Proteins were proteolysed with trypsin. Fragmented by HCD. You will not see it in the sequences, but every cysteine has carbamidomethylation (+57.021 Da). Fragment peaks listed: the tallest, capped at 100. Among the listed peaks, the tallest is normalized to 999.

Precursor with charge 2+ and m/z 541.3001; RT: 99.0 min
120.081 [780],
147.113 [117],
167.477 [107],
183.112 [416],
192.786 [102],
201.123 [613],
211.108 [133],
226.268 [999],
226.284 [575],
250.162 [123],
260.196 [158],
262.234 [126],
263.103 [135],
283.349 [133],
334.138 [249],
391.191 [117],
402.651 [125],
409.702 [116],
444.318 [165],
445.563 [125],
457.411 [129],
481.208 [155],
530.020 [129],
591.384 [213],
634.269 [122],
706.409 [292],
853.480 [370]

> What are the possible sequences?
EVFDFALLK - 0.99

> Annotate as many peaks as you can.
imm. F = 120.081, y1 = 147.113, a2 = 201.123, b2-H2O = 211.108, y2 = 260.196, int FD = 263.103, int DFA = 334.138, y4 = 444.318, int FDFA = 481.208, y5 = 591.384, y6 = 706.409, y7 = 853.480

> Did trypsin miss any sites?
No site was missed.